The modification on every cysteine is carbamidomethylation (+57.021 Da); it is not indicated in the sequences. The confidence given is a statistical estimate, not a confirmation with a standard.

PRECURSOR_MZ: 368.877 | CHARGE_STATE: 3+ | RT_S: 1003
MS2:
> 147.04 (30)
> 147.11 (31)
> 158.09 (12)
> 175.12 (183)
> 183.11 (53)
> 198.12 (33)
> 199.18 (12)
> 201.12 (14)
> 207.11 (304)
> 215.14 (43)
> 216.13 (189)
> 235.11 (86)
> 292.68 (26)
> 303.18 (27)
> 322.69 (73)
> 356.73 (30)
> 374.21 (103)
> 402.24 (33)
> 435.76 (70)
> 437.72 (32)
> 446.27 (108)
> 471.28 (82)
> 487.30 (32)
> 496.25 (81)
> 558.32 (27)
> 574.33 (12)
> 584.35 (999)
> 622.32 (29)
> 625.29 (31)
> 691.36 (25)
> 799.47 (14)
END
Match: YAASKPLAGAR, 99%
Molecular formula: C49H81N15O14 | Share of listed intensity explained: 78% | Bonds covered: 9 of 10 | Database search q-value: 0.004 | Stretches of unproven order: G9-A10
Explained peaks: 158.09 = y1-NH3; 175.12 = y1; 198.12 = internal SK-H2O; 207.11 = a2; 216.13 = internal SK; 235.11 = b2; 292.68 = y6 2+; 303.18 = y3; 356.73 = y7 2+; 374.21 = y4; 435.76 = y9 2+; 471.28 = y10 2+; 487.30 = y5; 584.35 = y6; 799.47 = y8

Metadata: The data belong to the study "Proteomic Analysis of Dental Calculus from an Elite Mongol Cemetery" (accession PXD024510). Sample conditions: organism: Homo sapiens; material: dental calculus (archaeological); extract: SP3 protein extraction, trypsin digest. Protease used: trypsin. The instrument in this experiment was Q Exactive.